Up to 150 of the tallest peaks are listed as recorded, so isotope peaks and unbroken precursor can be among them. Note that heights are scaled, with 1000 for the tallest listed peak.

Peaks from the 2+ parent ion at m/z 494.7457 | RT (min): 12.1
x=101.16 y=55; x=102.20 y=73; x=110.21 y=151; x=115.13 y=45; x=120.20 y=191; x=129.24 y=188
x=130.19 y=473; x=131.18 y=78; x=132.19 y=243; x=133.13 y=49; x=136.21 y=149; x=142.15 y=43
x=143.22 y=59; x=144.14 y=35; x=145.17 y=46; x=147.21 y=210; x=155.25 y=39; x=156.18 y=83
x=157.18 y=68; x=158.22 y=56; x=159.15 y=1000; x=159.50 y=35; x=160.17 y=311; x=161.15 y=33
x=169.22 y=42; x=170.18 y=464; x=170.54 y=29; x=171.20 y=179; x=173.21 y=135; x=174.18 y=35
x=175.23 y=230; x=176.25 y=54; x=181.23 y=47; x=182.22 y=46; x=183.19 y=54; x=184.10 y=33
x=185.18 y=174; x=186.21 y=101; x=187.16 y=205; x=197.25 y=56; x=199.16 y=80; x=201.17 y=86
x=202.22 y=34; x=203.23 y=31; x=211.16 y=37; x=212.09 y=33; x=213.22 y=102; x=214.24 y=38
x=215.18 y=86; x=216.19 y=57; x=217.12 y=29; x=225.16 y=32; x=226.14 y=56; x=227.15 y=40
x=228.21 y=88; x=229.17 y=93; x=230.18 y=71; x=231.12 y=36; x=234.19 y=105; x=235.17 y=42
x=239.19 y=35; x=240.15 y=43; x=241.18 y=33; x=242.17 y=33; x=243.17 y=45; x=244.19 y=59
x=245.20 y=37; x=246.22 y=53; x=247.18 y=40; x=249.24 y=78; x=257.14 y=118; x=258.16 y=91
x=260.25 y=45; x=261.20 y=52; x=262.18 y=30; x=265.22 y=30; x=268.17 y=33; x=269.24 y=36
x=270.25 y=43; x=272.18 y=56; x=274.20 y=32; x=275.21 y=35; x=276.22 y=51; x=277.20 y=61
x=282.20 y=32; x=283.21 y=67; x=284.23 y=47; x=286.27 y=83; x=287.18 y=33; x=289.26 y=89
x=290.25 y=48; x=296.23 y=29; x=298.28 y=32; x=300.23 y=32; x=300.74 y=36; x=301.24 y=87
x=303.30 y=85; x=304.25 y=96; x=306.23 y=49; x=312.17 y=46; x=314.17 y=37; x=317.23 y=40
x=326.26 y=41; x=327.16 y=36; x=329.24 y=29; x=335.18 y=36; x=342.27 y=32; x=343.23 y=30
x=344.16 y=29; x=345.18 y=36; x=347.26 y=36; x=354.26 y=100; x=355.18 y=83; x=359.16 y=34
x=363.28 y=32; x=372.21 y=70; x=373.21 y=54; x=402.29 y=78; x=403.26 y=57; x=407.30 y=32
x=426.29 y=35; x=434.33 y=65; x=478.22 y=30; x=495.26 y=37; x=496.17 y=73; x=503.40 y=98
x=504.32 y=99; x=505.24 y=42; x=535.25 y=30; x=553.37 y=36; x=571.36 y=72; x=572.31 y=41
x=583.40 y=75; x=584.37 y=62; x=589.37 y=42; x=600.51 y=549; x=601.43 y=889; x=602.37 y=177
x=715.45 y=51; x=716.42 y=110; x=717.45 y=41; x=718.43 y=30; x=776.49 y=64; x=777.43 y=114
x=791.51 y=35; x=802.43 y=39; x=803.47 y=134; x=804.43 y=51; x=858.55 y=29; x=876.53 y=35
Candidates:
- WSDPTVQR: confident, 99%
Modifications: none | Theoretical neutral mass: 987.4774 Da | Bonds covered: 7 of 7 | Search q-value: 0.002 | Protein: Endoplasmic reticulum chaperone BIP (Hsc70-3, A0A7M6URI6) | Position in protein: 106-113 | Protein's organism: Apis mellifera | Measured neutral mass: 987.477 Da | Order taken from the database: none
Ion assignments:
y1: 175.23
y2: 303.30
y3: 402.29
y4: 503.40
y5: 600.51
y6: 715.45
y7: 802.43
b2: 274.20

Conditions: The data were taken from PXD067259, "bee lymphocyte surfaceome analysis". Taxon: Apis mellifera. Digestion protease: trypsin. Fragmentation: HCD; instrument: Orbitrap Exploris 240. MS2 resolution: low (0.5 m/z tolerance).